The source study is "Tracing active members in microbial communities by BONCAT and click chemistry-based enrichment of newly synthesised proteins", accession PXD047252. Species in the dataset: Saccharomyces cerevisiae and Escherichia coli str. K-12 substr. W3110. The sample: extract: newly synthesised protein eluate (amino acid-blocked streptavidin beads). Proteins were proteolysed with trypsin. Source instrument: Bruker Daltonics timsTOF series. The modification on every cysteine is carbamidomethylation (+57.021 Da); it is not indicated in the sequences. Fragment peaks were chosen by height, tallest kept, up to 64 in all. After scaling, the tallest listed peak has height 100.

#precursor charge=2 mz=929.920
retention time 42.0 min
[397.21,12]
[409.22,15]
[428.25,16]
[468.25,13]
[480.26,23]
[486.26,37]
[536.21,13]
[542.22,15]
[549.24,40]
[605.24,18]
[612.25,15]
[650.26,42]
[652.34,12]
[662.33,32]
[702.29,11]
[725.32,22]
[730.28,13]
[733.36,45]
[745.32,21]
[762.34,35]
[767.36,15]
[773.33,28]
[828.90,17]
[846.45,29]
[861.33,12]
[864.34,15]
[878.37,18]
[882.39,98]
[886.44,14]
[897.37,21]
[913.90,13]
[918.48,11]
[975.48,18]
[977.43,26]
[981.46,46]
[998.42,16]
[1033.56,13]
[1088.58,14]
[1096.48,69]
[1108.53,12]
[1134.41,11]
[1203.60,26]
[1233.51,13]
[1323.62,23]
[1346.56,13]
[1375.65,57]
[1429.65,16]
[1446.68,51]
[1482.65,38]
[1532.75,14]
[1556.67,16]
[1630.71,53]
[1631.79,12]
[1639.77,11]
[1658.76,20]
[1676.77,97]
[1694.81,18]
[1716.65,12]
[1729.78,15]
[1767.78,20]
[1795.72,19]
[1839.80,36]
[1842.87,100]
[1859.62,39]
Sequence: LDFCNLDVN[Deamidated]DTAAFSR - 99%
PTMs: deamidation on N9 | Share of listed intensity explained: 28% | Cleavages seen: 10 of 15 | Protein match: Glucose-6-phosphate 1-dehydrogenase (zwf, Q8XCJ6) | Taxon: Escherichia coli | Precursor neutral mass: 1857.825 Da | Order not shown by the fragments: L1-D2, F3-C4, T11-A12, F14-R16
Peak identities:
y3 409.22
y4 480.26
b4 536.21
b5 650.26
y6 652.34
y7 767.36
b7-NH3 861.33
b7 878.37
y8 882.39
b8 977.43
y9 981.46
y10 1096.48
y12 1323.62
y14 1630.71